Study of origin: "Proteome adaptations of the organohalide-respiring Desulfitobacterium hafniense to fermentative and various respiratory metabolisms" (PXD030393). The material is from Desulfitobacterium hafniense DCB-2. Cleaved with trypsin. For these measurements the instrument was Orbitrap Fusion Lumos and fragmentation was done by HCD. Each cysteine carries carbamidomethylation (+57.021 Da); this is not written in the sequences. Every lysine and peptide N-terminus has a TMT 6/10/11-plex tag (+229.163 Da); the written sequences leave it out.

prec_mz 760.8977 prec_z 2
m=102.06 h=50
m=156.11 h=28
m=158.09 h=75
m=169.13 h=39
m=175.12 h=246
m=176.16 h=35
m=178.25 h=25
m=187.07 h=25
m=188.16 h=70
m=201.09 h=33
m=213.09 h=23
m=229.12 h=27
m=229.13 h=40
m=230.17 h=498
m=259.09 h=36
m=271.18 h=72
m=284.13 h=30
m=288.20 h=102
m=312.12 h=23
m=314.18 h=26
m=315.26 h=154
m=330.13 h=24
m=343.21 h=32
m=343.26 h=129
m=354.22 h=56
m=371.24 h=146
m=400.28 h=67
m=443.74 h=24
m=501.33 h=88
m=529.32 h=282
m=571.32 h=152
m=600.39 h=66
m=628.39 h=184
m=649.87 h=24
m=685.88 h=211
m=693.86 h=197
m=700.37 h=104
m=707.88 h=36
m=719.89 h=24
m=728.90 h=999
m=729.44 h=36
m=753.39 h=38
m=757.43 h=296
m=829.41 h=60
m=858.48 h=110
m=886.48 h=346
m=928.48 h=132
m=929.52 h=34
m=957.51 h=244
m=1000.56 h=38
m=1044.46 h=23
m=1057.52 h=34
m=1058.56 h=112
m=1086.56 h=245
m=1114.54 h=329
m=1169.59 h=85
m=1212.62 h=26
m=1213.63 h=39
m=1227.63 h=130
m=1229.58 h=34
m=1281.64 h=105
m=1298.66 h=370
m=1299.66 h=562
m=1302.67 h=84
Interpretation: LGEVEEAEM[Oxidation]LR 99%
PTMs: oxidation on M9 | Molecular formula: C61[13C]4H110N15[15N]O23S | Monoisotopic mass: 1519.7755 Da | Share of listed intensity explained: 69% | Backbone bonds with an ion: 10 of 10 | Protein's organism: Desulfitobacterium hafniense | Neutral mass: 1519.781 Da | Order not shown by the fragments: none
Peak assignments: Imm-E (102.06), y1-NH3 (158.09), y1 (175.12), cleaved tag (230.17), y2-NH3 (271.18), y2 (288.20), EEA-H2O internal (312.12), a1 (315.26), EEA internal (330.13), b1 (343.26), y3-CH4SO (371.24), b2 (400.28), a3 (501.33), b3 (529.32), y5-CH4SO (571.32), a4 (600.39), b4 (628.39), y6-CH4SO (700.37), precursor-CH4SO++ (728.90), a5 (729.44), b5 (757.43), y7-CH4SO (829.41), a6 (858.48), b6 (886.48), y8-CH4SO (928.48), a7 (929.52), b7 (957.51), y9-CH4SO (1057.52), a8 (1058.56), b8 (1086.56), y10-CH4SO (1114.54), b9-CH4SO (1169.59)